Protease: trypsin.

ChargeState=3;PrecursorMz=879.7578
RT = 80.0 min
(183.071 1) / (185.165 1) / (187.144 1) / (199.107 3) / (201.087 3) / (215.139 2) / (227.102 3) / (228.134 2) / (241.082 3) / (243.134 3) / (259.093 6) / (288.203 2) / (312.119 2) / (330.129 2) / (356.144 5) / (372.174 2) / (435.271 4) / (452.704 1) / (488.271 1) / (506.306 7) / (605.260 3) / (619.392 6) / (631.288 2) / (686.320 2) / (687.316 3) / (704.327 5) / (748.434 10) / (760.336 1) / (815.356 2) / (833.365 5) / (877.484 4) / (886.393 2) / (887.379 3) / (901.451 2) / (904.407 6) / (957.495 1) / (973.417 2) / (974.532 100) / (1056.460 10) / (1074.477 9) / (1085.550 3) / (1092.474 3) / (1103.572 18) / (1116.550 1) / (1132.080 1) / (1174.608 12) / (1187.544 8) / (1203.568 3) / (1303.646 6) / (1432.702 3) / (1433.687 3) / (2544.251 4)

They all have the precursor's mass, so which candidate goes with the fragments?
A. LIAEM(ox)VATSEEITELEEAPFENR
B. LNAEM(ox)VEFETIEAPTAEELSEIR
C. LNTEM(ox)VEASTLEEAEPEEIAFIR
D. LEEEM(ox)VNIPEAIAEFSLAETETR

Select C (LNTEM(ox)VEASTLEEAEPEEIAFIR).

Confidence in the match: 0.99
Assignments: [(288.203, "y2+ +IR"), (435.271, "y3+ +F"), (506.306, "y4+ +A"), (619.392, "y5+ +I"), (748.434, "y6+ +E"), (877.484, "y7+ +E"), (974.532, "y8+ +P"), (1103.572, "y9+ +E"), (1174.608, "y10+ +A"), (1303.646, "y11+ +E"), (1432.702, "y12+ +E"), (228.134, "b2+ +LN"), (605.260, "b5+ +TEM(ox)"), (704.327, "b6+ +V"), (833.365, "b7+ +E"), (904.407, "b8+ +A"), (957.495, "y8-NH3+"), (686.320, "b6-H2O+"), (815.356, "b7-H2O+"), (886.393, "b8-H2O+"), (887.379, "b8-NH3+"), (1074.477, "b10-H2O+"), (187.144, "internal TL-CO"), (199.107, "internal EP-CO"), (201.087, "internal EA"), (215.139, "internal TL"), (227.102, "internal EP"), (241.082, "internal EE-H2O"), (243.134, "internal LE"), (259.093, "internal EE"), (312.119, "internal EEA-H2O"), (330.129, "internal EEA"), (356.144, "internal EPE"), (372.174, "internal LEE")]